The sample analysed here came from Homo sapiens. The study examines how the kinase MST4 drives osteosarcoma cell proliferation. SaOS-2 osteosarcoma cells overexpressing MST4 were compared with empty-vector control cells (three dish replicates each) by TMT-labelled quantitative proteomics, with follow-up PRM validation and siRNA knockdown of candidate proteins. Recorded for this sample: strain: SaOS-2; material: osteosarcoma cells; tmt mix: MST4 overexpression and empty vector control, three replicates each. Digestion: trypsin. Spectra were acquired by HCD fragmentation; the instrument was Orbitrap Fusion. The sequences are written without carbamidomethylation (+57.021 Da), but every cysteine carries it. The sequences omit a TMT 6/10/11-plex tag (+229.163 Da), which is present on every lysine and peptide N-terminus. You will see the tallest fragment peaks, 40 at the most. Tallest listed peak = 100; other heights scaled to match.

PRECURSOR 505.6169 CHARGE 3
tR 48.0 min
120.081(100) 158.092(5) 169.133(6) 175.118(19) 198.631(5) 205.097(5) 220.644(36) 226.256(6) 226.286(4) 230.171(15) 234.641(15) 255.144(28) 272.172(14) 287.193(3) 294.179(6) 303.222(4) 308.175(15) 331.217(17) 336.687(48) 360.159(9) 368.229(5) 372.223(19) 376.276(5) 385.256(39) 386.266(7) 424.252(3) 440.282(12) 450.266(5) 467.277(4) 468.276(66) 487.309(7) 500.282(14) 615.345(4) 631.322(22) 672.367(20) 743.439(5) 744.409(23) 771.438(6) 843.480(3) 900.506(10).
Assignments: 120.08 = imm. F, 158.09 = y1-NH3, 175.12 = y1, 205.10 = FG internal, 230.17 = whole tag, 234.64 = b2^2+, 255.14 = y2-NH3, 272.17 = y2, 303.22 = a1, 308.18 = b3^2+, 331.22 = b1, 336.69 = b4^2+, 360.16 = LMD internal, 368.23 = y3-NH3, 385.26 = y3, 440.28 = a2, 450.27 = b2-H2O, 468.28 = b2, 500.28 = y4, 615.35 = b3, 631.32 = y5, 672.37 = b4, 743.44 = a5, 744.41 = y6, 771.44 = b5, 843.48 = y7, 900.51 = y8
Rank 1: THFGVLMDLPR, confident, 99%
Matched intensity: 83%
Bond coverage: 10 of 10
From protein: Adhesion G-protein coupled receptor G6 (ADGRG6, Q86SQ4)
Position in protein: 841-851
Taxon: Homo sapiens
Order taken from the database: none